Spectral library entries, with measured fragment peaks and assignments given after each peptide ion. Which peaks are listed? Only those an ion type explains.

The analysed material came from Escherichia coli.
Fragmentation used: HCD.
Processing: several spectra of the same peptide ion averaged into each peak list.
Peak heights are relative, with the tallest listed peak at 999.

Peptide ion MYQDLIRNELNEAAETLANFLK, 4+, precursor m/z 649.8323
186.088, 111 (int AN) / 187.145, 176 (int TL-CO) / 215.140, 129 (int TL) / 260.198, 162 (y2) / 267.117, 725 (a2) / 292.130, 112 (int YQ) / 295.112, 188 (b2) / 315.131, 114 (int NEA) /
333.156, 224 (int ANF) / 407.266, 169 (y3) / 521.310, 294 (y4) / 538.197, 116 (b4) / 582.281, 287 (b9++) / 592.347, 999 (y5) / 695.844, 194 (b11++) / 705.432, 487 (y6) /
760.366, 343 (b12++) / 806.479, 660 (y7) / 917.511, 173 (y8-H2O) / 935.522, 386 (y8) / 988.547, 172 (y9-H2O) / 1006.559, 353 (y9) / 1163.554, 255 (b9) / 1276.639, 270 (b10)
Confidence in the match: 0.99